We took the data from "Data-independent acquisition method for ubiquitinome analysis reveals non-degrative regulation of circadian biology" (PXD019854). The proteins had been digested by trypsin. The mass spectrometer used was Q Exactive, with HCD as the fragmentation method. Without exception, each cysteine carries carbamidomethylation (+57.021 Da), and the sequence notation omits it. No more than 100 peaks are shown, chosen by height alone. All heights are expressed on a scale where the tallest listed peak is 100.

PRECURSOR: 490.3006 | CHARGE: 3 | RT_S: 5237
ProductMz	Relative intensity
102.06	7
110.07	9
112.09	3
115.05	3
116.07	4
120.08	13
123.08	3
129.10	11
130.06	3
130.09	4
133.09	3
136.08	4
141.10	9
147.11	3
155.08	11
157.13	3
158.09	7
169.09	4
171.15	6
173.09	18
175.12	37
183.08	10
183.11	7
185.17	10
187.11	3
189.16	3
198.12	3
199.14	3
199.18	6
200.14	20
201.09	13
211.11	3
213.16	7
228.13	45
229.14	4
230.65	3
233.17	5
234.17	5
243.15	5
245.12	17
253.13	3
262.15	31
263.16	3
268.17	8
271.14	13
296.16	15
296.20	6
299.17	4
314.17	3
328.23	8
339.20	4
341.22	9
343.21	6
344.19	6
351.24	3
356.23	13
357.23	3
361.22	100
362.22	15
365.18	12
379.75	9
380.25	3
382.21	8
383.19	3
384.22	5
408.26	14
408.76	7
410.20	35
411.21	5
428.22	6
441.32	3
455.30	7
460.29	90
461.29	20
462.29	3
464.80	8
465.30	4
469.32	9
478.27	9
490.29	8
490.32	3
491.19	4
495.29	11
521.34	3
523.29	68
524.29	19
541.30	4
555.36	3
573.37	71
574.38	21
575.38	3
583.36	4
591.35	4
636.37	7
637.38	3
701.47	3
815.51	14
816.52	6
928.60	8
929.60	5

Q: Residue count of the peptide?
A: 12 amino acid residues.

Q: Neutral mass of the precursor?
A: 1467.880 Da, where the mass equals 3 times (m/z − 1.00728).

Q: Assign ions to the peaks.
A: 175.12 = y(1) | 262.15 = y(2) | 361.22 = y(3) | 460.29 = y(4) | 230.65 = y(4)^2+ | 573.37 = y(5) | 815.51 = y(6) | 408.26 = y(6)^2+ | 928.60 = y(7) | 464.80 = y(7)^2+ | 521.34 = y(8)^2+ | 201.09 = b(2) | 314.17 = b(3) | 428.22 = b(4) | 541.30 = b(5) | 158.09 = y(1)-NH3 | 245.12 = y(2)-NH3 | 343.21 = y(3)-H2O | 344.19 = y(3)-NH3 | 555.36 = y(5)-H2O | 183.08 = b(2)-H2O | 296.16 = b(3)-H2O | 410.20 = b(4)-H2O | 523.29 = b(5)-H2O | 636.37 = b(6)-H2O | 102.06 = a(1) | 173.09 = a(2) | 171.15 = VV-CO internal | 185.17 = LV-CO internal | 187.11 = VS internal | 199.14 = VV internal | 200.14 = LN-CO internal | 213.16 = LV internal | 228.13 = LN internal | 299.17 = ALN internal | 328.23 = LK(+114.04)-CO internal | 341.22 = LNI internal | 356.23 = LK(+114.04) internal | 455.30 = K(+114.04)LV internal | 469.32 = ILK(+114.04) internal | 583.36 = NILK(+114.04) internal | 112.09 = imm R-NH3 | 229.14 = LN internal M+1 | 263.16 = y(2) M+1 | 357.23 = LK(+114.04) internal M+1 | 362.22 = y(3) M+1 | 408.76 = y(6)^2+ M+1 | 461.29 = y(4) M+1 | 462.29 = y(4) M+2 | 465.30 = y(7)^2+ M+1 | 524.29 = b(5)-H2O M+1 | 574.38 = y(5) M+1 | 575.38 = y(5) M+2 | 637.38 = b(6)-H2O M+1 | 816.52 = y(6) M+1 | 929.60 = y(7) M+1

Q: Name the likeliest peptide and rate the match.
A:
#1 EALNILK(+114.04)LVVSR (99%)

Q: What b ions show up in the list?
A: b2, b3, b4 and b5.

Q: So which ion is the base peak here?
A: The m/z 361.22 peak is y(3), meaning the last 3 residues (VSR), charge 1+.

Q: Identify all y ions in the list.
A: y1, y2, y3, y4, y5, y6, y7 and y8.

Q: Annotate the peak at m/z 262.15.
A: Ion: y(2). m/z: 262.15. Corresponds to the last 2 residues (SR), charge 1+.